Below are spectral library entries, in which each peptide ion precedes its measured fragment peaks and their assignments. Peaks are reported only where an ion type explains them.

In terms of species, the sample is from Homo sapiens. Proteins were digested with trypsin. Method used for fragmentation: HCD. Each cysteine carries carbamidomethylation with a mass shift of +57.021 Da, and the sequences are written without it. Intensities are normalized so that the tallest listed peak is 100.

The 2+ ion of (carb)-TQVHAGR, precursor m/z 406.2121
'110.071': 10.2 imm. H
'145.061': 4.1 b1
'158.093': 2.2 y1-NH3
'175.119': 10.1 y1
'209.103': 7.8 int HA
'220.622': 31.8 y4++
'232.140': 13.6 y2
'237.135': 7.0 int VH
'255.109': 25.0 b2-H2O
'256.093': 4.9 b2-NH3
'270.156': 10.9 y5++
'273.120': 4.7 b2
'286.151': 2.7 y3-NH3
'303.178': 47.9 y3
'308.172': 2.4 int VHA
'325.672': 18.7 y6-NH3++
'334.184': 2.6 y6++
'372.188': 2.6 b3
'397.699': 4.2 precursor-NH3++
'423.210': 8.5 y4-NH3
'440.236': 100.0 y4
'522.278': 3.0 y5-NH3
'539.305': 66.4 y5
'650.337': 9.0 y6-NH3
'667.363': 13.4 y6
Conf.: 99%

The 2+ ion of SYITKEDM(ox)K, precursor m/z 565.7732
'129.102': 57.9 y1-H2O
'130.086': 5.2 y1-NH3
'136.075': 15.0 imm. Y
'147.112': 11.7 y1
'215.140': 3.3 int IT
'223.107': 100.0 a2
'230.149': 18.8 y2-CH4SO
'251.102': 46.8 b2
'294.147': 34.6 y2
'409.171': 4.0 y3
'440.724': 16.9 y7++
'474.217': 13.5 y4-CH4SO
'484.201': 2.9 b8-NH3++
'533.769': 10.9 precursor-CH4SO++
'538.211': 4.8 y4
'666.304': 4.3 y5
'703.356': 19.6 y6-CH4SO
'767.360': 27.9 y6
'816.441': 9.8 y7-CH4SO
'837.388': 11.7 b7
'880.433': 16.7 y7
Conf.: 99%

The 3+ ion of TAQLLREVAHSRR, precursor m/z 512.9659
'110.072': 12.7 imm. H
'112.087': 6.9 imm. R-NH3
'145.098': 51.9 a2
'157.109': 3.4 y1-H2O
'173.093': 30.5 b2
'175.120': 54.2 y1
'200.104': 6.1 int AQ
'269.647': 3.5 y4-NH3++
'278.161': 16.5 y4++
'301.152': 9.6 b3
'313.679': 3.2 y5++
'363.214': 45.7 y6++
'401.227': 7.0 y3-NH3
'406.739': 3.2 b7++
'418.253': 16.3 y3
'455.602': 27.2 y11+++
'479.283': 24.4 y12+++
'497.274': 10.0 y8-NH3++
'506.962': 53.1 precursor-H2O+++
'507.292': 100.0 precursor-NH3+++
'553.816': 27.8 y9-NH3++
'555.313': 8.3 y4
'560.320': 3.5 b10++
'562.329': 12.9 y9++
'609.325': 6.4 y5-NH3
'610.358': 40.8 y10-NH3++
'618.870': 16.9 y10++
'626.355': 7.6 y5
'673.888': 10.0 y11-H2O++
'674.389': 59.1 y11-NH3++
'681.885': 32.8 b12++
'682.899': 47.4 y11++
'709.908': 25.6 y12-NH3++
'718.416': 15.8 y12++
'784.469': 10.1 a7
'812.467': 22.6 b7
'911.531': 6.4 b8
'982.576': 17.4 b9
Conf.: 99%